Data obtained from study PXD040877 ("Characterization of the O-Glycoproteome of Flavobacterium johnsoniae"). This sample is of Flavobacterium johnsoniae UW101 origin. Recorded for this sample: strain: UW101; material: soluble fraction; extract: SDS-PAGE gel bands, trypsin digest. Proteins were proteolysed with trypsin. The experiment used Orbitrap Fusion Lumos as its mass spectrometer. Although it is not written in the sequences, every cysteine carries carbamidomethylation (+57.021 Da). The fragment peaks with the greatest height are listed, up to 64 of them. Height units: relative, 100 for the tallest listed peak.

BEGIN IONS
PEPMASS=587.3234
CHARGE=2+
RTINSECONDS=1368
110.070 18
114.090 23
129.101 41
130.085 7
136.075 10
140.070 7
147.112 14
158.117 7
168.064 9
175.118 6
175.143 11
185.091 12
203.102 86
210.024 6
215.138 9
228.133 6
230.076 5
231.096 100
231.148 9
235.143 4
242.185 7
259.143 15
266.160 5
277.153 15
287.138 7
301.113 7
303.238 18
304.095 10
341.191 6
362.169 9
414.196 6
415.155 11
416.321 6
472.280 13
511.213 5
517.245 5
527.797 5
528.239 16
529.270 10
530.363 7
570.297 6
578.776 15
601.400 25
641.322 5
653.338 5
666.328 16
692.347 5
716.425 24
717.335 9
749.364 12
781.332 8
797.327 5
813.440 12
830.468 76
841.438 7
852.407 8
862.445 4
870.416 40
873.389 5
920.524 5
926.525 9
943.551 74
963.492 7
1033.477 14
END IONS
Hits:
1) TEINDANLK[Dimethyl]K, probable
Calculated monoisotopic mass: 1172.6401 Da
Explained intensity: 57%
Bond coverage: 8 of 9
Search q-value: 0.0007
Residues whose order the peaks leave open: T1-E2
Annotated peaks:
ion	m/z
b2	231.096
a2	203.102
y7	830.468
y8	943.551
y1-H2O	129.101
y5	601.400
y6	716.425
y2	303.238
y1	147.112
y8^2	472.280
y7-NH3	813.440
NDAN internal	415.155
y8-NH3	926.525
y1-NH3	130.085
NDA internal	301.113
y4	530.363
y3	416.321
IN internal	228.133
INDA internal	414.196
y9-H2O^2	527.797
ND internal	230.076